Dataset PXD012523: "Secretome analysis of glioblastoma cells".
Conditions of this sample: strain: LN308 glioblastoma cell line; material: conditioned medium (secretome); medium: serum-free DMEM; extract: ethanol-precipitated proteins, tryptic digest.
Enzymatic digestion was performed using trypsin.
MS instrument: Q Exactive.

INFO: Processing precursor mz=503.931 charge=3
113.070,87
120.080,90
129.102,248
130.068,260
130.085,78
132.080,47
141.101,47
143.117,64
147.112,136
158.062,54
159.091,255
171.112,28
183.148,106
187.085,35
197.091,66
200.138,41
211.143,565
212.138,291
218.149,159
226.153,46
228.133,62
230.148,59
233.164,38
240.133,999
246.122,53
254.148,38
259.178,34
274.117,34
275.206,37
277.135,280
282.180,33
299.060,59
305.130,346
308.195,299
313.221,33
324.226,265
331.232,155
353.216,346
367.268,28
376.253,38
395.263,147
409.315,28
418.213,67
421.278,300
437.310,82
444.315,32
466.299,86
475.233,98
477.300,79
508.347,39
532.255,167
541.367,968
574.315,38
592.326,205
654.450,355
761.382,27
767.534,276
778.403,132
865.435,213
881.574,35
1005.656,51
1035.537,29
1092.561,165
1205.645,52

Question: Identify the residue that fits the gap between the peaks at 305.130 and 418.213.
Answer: Measured gap 113.083 versus residue mass 113.084: a match to leucine or isoleucine (L/I).

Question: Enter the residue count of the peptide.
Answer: Length: 13 residues.

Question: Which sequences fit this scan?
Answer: (+26)-MFIGGLSWDTTKK (probable, 90%)

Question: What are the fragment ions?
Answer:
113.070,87 ?
120.080,90 imm(F)
129.102,248 y1-H2O
130.068,260 a1
130.085,78 y1-NH3
132.080,47 ?
141.101,47 ?
143.117,64 ?
147.112,136 y1
158.062,54 b1
159.091,255 imm(W)
171.112,28 ?
183.148,106 ?
187.085,35 ?
197.091,66 ?
200.138,41 ?
211.143,565 ?
212.138,291 ?
218.149,159 ?
226.153,46 ?
228.133,62 IGG internal
230.148,59 y4-H2O++
233.164,38 ?
240.133,999 ?
246.122,53 ?
254.148,38 ?
259.178,34 ?
274.117,34 ?
275.206,37 y2
277.135,280 a2
282.180,33 ?
299.060,59 ?
305.130,346 b2
308.195,299 ?
313.221,33 ?
324.226,265 ?
331.232,155 ?
353.216,346 ?
367.268,28 ?
376.253,38 y3
395.263,147 ?
409.315,28 ?
418.213,67 b3
421.278,300 ?
437.310,82 ?
444.315,32 ?
466.299,86 ?
475.233,98 b4
477.300,79 y4
508.347,39 ?
532.255,167 b5
541.367,968 ?
574.315,38 y5-H2O
592.326,205 y5
654.450,355 ?
761.382,27 y6-NH3
767.534,276 ?
778.403,132 y6
865.435,213 y7
881.574,35 ?
1005.656,51 ?
1035.537,29 y9
1092.561,165 y10
1205.645,52 y11

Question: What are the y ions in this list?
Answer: y1, y2, y3, y4, y5, y6, y7, y9, y10 and y11.